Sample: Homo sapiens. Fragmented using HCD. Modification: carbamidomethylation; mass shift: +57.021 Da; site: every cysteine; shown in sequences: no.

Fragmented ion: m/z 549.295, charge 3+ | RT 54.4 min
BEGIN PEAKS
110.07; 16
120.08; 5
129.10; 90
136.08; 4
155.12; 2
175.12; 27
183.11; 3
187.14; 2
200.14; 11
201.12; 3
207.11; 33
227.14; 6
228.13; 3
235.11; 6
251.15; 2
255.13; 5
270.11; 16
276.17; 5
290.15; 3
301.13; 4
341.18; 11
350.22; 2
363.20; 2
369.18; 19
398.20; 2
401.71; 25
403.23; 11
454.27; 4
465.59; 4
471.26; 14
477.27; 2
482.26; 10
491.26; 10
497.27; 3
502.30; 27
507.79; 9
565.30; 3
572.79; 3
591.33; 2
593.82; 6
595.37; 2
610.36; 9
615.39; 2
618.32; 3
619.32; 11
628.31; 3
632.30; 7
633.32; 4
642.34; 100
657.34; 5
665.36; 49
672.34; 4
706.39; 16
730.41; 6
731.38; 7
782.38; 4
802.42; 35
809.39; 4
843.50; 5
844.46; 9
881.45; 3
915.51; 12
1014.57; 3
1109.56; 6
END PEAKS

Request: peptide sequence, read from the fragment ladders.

The precursor at m/z 549.295 with charge 3+ has a neutral mass of 1644.863 Da.

Reading the y ions from the C-terminus, with water plus a proton (19.018) as the start:
y1 175.12: +156.10 = R
y2 290.15: +115.03 = D
y3 403.23: +113.08 = L/I
y4 502.30: +99.07 = V
y5 665.36: +163.06 = Y
y6 802.42: +137.06 = H
y7 915.51: +113.09 = L/I
y8 1014.57: +99.06 = V
The whole peptide (MH+) lies 631.30 above the last y ion, matching an unread stretch

b series | from N-terminus | start H+ (1.007):
b2 235.11: +234.10 = maybe A + Y, or F + S, or H + P; order not shown
b3 363.20: +128.09 = K
b? 632.30: +269.10 = an unread stretch
b? 731.38: +99.08 = V
b? 844.46: +113.08 = L/I

Reading, N- to C-terminus: (234.10 Da)K(269.10 Da)VLHYVLDR (unresolved stretches are given as masses). Read L as L or I.

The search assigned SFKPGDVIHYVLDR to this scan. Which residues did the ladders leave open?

234.10 = SF (calculated 234.100)
269.10 = PGD (calculated 269.101)
Total: 1644.862 Da calculated, 1644.863 Da from the precursor.

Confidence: 99%
Interpreted peaks: 175.12: y1, 290.15: y2, 403.23: y3, 502.30: y4, 665.36: y5, 802.42: y6, 401.71: y6++, 915.51: y7, 1014.57: y8, 507.79: y8++, 565.30: y9++, 593.82: y10++, 642.34: y11++, 706.39: y12++, 471.26: y12+++, 235.11: b2, 363.20: b3, 632.30: b6, 731.38: b7, 844.46: b8, 491.26: b9++, 572.79: b10++, 482.26: b9-H2O++, 207.11: a2, 251.15: internal IH, 270.11: internal PGD, 276.17: internal FK, 301.13: internal HY, 350.22: internal VIH, 369.18: internal PGDV, 398.20: internal KPGD, 619.32: internal PGDVIH, 110.07: imm(H), 120.08: imm(F), 136.08: imm(Y)